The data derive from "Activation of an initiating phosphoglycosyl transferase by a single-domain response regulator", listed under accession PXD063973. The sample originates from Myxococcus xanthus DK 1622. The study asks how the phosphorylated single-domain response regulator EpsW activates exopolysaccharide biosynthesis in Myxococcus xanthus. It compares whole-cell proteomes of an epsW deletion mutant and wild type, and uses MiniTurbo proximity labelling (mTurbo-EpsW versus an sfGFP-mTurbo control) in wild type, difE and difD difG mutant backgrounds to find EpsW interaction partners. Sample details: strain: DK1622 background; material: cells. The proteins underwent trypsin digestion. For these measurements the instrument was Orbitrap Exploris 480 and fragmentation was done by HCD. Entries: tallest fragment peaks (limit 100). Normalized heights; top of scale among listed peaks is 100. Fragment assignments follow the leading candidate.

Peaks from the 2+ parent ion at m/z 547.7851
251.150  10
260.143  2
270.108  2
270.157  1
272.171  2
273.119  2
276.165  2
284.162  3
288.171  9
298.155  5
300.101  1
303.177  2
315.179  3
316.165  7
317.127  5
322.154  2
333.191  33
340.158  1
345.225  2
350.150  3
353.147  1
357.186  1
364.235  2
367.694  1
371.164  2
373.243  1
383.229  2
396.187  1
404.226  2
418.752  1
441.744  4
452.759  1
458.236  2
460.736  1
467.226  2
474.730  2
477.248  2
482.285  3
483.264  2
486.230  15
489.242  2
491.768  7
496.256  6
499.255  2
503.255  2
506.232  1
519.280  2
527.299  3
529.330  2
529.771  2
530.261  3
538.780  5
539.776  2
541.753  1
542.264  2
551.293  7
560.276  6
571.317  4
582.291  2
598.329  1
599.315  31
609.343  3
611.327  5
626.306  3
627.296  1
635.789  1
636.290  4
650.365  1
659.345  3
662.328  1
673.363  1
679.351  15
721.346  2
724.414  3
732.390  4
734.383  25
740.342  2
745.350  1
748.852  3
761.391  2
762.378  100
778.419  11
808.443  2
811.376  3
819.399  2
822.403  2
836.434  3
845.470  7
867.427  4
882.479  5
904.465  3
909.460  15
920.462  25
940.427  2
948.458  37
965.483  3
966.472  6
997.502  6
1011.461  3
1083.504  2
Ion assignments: 315.18 -> y2-H2O+ | 316.17 -> y2-NH3+ | 322.15 -> YW-CO internal | 333.19 -> y2+ | 340.16 -> b3-NH3+ | 350.15 -> YW internal | 357.19 -> b3+ | 458.24 -> a4+ | 474.73 -> b7++ | 486.23 -> b4+ | 496.26 -> y3+ | 503.26 -> y7-H2O++ | 538.78 -> prec-H2O++ | 571.32 -> a5+ | 582.29 -> b5-NH3+ | 599.32 -> b5+ | 609.34 -> y4+ | 721.35 -> y5-NH3+ | 734.38 -> a6+ | 745.35 -> b6-NH3+ | 762.38 -> b6+ | 867.43 -> y6+ | 920.46 -> a7+ | 948.46 -> b7+
Best match: AREELYWK
Est. probability: 0.98
Close rivals: none
Mods: none
Chemical formula: C51H75N13O14
Calculated mass: 1093.5556 Da
Share of listed intensity explained: 57%
Bond coverage: 6 of 7
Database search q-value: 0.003
Source protein: Acetyl-coenzyme A synthetase (acsA, Q1D984)
Position in protein: 62-69